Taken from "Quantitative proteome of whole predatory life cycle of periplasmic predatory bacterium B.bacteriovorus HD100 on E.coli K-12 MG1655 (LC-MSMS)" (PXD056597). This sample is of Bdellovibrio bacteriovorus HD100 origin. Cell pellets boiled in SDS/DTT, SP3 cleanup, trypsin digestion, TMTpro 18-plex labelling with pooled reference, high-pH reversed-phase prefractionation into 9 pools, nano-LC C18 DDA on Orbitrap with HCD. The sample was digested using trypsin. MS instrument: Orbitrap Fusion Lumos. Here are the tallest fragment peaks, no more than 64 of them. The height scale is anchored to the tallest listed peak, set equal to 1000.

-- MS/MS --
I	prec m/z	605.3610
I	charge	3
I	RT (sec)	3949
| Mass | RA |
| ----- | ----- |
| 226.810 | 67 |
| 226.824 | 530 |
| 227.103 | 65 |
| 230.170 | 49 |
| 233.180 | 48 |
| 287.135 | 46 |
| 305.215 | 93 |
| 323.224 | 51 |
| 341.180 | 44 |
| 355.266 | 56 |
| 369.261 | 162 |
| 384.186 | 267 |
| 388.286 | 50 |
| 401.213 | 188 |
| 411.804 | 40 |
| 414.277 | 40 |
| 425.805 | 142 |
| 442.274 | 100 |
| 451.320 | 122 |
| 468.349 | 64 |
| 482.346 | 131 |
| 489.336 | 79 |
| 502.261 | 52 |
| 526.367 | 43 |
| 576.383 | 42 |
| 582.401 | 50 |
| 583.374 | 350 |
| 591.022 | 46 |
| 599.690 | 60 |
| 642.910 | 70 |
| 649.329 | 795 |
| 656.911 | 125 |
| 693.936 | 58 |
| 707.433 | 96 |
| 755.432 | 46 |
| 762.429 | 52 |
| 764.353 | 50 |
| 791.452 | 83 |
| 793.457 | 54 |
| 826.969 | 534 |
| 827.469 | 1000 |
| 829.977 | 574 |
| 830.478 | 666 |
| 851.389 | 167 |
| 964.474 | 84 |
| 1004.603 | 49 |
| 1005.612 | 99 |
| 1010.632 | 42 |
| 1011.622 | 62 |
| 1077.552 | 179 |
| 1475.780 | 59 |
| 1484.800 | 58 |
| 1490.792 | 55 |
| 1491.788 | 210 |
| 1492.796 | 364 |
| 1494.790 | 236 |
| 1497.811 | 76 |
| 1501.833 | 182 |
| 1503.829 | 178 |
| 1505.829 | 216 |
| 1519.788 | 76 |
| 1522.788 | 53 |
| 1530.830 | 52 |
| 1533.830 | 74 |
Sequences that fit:
1. [TMTpro]-K[TMTpro]LISDFTPER: 99%
Elemental formula: C70[13C]14H138N16[15N]4O23 | Error: +0.9 ppm | Bonds covered: 7 of 9 | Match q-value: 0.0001 | Source protein: Penicillin-binding protein 1A (mrcA, Q6MRC8) | Protein positions: 344-353 | Species: Bdellovibrio bacteriovorus | Order not fixed by the main ion series: P8-R10
Peak identities:
y3 +PER 401.213
y4 +T 502.261
y5 +F 649.329
y6 +D 764.353
y7 +S 851.389
y8 +I 964.474
y9 +L 1077.552
b1 2+ +[TMTpro]-K[TMTpro] 369.261
b2 2+ +L 425.805
b3 2+ +I 482.346
b5 2+ +SD 583.374
b6 2+ +F 656.911
b7 2+ +T 707.433
y2-NH3 287.135
y3-NH3 384.186
prec-NH3 3+ 599.690
whole tag 305.215